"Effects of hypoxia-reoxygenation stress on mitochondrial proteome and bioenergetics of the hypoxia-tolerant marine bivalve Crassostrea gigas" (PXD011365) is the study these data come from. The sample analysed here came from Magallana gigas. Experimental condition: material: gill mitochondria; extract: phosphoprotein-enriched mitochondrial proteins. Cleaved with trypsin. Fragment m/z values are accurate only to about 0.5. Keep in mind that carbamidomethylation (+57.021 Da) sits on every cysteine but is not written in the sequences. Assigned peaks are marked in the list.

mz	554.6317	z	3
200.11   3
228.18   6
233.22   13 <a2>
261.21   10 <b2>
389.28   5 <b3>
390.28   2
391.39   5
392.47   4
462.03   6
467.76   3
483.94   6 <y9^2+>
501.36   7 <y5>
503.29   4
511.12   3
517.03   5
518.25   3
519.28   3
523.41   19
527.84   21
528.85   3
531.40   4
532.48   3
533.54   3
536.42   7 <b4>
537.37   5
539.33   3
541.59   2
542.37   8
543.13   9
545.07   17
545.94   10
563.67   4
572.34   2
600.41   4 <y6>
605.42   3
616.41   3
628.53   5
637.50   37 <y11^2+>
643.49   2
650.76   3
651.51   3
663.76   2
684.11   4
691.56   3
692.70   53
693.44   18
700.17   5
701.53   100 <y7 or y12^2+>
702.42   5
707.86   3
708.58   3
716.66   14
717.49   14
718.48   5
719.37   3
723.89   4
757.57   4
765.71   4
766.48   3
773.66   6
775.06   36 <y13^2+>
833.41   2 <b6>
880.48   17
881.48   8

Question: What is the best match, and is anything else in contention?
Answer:
1) IFQFCHQTVGALIK (very high, 99%)

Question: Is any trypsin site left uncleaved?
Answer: Zero.